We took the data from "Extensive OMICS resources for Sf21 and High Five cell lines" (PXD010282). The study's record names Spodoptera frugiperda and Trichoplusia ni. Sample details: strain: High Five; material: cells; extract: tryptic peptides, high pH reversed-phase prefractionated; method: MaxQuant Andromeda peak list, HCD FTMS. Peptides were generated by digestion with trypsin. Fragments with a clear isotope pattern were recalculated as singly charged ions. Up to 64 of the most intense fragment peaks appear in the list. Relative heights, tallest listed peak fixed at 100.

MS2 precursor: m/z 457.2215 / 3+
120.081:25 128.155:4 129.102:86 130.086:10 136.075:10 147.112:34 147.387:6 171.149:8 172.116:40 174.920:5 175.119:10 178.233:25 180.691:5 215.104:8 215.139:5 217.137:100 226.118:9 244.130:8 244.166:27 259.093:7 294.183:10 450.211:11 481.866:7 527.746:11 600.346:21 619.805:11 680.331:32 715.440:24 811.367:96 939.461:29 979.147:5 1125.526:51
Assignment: MIADKMEEQFK
Est. probability: 99%
Elemental formula: C59H96N14O19S2 | Precursor mass error: +0.7 ppm | Cleavages seen: 8 of 10 | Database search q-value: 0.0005 | Taxon: Trichoplusia ni | Observed mass: 1368.643 Da | Residues whose order the peaks leave open: E7-Q9
Annotated peaks: 120.081 = imm. F; 129.102 = y1-H2O; 130.086 = y1-NH3; 147.112 = y1; 217.137 = a2; 244.130 = int. DK; 259.093 = int. EE; 294.183 = y2; 527.746 = y8(2+); 619.805 = y10(2+); 680.331 = y5; 811.367 = y6; 939.461 = y7; 1125.526 = y9